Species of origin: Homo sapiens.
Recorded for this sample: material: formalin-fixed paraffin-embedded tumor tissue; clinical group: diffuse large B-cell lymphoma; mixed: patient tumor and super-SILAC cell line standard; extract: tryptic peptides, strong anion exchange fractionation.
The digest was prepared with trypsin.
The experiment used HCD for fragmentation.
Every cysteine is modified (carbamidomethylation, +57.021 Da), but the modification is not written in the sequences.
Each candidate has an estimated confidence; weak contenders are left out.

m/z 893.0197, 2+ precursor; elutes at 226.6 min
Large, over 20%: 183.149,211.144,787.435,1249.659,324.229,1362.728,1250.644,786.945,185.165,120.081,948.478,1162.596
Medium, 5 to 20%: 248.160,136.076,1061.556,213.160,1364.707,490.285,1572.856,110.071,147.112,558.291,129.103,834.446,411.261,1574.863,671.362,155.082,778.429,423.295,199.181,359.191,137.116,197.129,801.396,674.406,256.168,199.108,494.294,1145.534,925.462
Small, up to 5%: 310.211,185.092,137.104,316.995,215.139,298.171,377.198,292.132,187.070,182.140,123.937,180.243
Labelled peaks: y1 = 147.112, y2 = 248.160, y3 = 377.198, y4 = 490.285, y6 = 674.406, y7 = 834.446, y8 = 948.478, y9 = 1061.556, y10 = 1162.596, y11 = 1249.659, y12 = 1362.728, y14 = 1572.856, y14 2+ = 786.945, b2 = 213.160, b3 = 310.211, b4 = 423.295, y1-H2O = 129.103, y3-H2O = 359.191, y14-NH3 2+ = 778.429, a2 = 185.165, IPI internal = 324.229, PILS internal = 411.261
Candidate peptides:
1) VIPILSTLNCALLETK	0.99
Modified residues: only the fixed ones
Molecular formula: C80H141N19O24S
Theoretical neutral mass: 1784.0118 Da
Precursor error: +7.3 ppm